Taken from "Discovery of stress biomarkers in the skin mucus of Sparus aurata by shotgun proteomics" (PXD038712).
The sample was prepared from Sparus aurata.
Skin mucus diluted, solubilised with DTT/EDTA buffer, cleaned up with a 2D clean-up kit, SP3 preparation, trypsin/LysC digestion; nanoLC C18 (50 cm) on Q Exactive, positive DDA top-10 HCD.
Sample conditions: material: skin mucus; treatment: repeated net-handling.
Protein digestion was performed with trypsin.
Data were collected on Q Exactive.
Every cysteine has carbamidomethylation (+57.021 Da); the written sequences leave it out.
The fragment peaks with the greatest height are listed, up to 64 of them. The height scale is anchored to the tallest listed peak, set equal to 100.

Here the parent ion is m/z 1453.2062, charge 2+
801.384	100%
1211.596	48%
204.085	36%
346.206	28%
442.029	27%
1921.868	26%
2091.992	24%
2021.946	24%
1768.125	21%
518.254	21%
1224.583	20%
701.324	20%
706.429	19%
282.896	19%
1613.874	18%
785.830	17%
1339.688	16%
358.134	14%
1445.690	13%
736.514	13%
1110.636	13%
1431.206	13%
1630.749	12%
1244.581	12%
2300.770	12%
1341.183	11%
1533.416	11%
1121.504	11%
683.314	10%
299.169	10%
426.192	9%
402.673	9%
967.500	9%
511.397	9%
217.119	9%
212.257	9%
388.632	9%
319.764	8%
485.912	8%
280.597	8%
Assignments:
- 346.206: y4
- 518.254: y6 +GD
- 801.384: y8 +PW
- 1211.596: y12
- 1339.688: y13 +K
- 1630.749: y15 +CM
- 1921.868: y17 +YQ
- 2091.992: y19 +AV
- 701.324: b7
- 683.314: b7-18
- 299.169: int NAI
- 358.134: int DGNA
Rank 1: LMVDGNAIAVYQCMKPAEIPWGDAGAK (90%)
Elemental formula: C128H201N33O38S3
Calculated mass: 2904.3972 Da
Explained intensity: 45%
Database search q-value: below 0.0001